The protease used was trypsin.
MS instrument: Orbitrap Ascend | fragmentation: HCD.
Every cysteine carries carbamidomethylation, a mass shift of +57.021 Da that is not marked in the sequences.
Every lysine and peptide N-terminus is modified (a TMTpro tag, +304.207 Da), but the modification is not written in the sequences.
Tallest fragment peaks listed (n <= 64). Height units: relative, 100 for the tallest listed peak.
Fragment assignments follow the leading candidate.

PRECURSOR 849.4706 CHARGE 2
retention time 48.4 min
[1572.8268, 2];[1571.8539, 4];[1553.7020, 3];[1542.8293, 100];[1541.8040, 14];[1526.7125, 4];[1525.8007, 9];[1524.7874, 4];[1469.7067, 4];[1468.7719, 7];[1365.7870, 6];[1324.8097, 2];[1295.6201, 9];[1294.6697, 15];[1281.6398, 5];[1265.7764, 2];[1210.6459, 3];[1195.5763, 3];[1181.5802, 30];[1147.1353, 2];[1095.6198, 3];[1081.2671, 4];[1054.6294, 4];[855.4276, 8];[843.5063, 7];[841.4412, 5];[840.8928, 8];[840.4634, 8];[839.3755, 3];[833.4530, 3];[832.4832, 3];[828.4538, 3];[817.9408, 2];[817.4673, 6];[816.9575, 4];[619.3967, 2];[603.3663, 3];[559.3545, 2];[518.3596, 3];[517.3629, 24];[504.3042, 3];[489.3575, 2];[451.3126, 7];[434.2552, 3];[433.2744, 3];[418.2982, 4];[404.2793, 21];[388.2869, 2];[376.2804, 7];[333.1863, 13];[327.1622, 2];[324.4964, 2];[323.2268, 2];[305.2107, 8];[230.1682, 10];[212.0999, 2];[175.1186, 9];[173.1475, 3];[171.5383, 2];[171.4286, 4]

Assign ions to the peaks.
175.12 -> y1 +R | 333.19 -> y3 +AS | 855.43 -> y8 | 1181.58 -> y11 +PTQ | 1294.67 -> y12 +L | 404.28 -> b1 +V | 517.36 -> b2 +L | 843.51 -> b5 +PTQ | 1054.63 -> b7 +PN | 1365.79 -> b10 +PVD | 376.28 -> a1 | 840.46 -> p-H2O(2+) | 327.16 -> int. PTQ | 305.21 -> whole tag

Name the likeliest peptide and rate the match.
VLPTQPNPVDASR 99%

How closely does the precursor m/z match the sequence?
The m/z should be 849.4789 in theory, so the error is -9.8 ppm.

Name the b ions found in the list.
b1, b2, b5, b7 and b10.